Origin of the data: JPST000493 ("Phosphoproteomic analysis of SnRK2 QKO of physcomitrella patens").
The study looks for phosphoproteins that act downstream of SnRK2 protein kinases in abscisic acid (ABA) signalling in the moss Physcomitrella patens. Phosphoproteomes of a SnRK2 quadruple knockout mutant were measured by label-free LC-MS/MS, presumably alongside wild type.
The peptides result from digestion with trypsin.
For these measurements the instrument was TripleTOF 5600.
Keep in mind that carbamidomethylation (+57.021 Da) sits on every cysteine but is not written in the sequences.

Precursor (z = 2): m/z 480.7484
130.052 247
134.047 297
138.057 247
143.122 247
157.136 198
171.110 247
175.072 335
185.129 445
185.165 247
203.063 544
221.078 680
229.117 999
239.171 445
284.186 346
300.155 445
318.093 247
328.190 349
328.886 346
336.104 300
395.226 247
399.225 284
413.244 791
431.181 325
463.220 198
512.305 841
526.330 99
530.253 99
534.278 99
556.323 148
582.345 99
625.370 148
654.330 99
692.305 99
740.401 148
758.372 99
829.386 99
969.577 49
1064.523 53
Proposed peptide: LAVEVLDSD - almost certain, 99%
PTMs: none; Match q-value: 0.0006; Observed mass: 959.482 Da
Fragment matches:
130.052 247 n/a
134.047 297 y1
138.057 247 n/a
143.122 247 n/a
157.136 198 a2
171.110 247 n/a
175.072 335 n/a
185.129 445 b2
185.165 247 n/a
203.063 544 y2-H2O
221.078 680 y2
229.117 999 int(VE)
239.171 445 n/a
284.186 346 n/a
300.155 445 int(AVE)
318.093 247 y3-H2O
328.190 349 int(VEV)
328.886 346 n/a
336.104 300 y3
395.226 247 b4-H2O
399.225 284 int(AVEV)
413.244 791 b4
431.181 325 y4-H2O
463.220 198 n/a
512.305 841 b5
526.330 99 n/a
530.253 99 y5-H2O
534.278 99 n/a
556.323 148 n/a
582.345 99 n/a
625.370 148 n/a
654.330 99 n/a
692.305 99 n/a
740.401 148 n/a
758.372 99 n/a
829.386 99 y8-H2O
969.577 49 n/a
1064.523 53 n/a